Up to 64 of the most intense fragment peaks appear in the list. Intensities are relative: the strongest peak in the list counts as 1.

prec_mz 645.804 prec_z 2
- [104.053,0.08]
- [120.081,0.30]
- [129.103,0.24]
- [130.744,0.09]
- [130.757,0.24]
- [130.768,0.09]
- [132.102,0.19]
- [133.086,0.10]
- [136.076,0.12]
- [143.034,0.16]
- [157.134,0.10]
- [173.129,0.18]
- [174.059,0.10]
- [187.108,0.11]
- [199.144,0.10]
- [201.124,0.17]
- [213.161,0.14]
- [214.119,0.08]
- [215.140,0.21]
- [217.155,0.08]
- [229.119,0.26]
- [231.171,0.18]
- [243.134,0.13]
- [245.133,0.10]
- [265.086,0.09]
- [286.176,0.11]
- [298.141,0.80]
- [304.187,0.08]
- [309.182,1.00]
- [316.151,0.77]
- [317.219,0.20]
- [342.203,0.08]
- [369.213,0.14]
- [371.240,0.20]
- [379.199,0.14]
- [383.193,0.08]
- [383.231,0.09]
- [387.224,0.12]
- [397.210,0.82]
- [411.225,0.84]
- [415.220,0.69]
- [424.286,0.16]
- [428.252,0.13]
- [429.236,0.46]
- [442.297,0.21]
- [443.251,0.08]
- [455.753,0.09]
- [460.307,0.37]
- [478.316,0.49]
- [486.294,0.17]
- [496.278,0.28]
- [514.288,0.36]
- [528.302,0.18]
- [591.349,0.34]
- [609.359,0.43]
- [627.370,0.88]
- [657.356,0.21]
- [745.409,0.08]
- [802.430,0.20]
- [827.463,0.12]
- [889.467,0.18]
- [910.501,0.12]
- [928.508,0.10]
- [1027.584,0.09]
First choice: (ac)-MNNSGADEIGKL (probable, 90%)
Modified residues: acetylation on the N-terminus | Formula: C52H87N15O21S | Theoretical neutral mass: 1289.5922 Da | Intensity explained: 8% | Backbone bonds with an ion: 6 of 11 | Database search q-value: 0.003
Explained peaks: 104.053: immonium M | 132.102: y1 | 174.059: b1 | 317.219: y3 | 657.356: y6-NH3 | 745.409: y7 | 802.430: y8 | 889.467: y9

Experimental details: In terms of species, the sample is from Homo sapiens. Recorded for this sample: strain: hiPSC22; material: cells; treatment: interferon gamma; dose: 40 ng/mL; time: 72 hours; extract: MHC class I immunoprecipitation (W6/32). The experiment did not involve protease digestion of the sample. Instrument of acquisition: Q Exactive HF.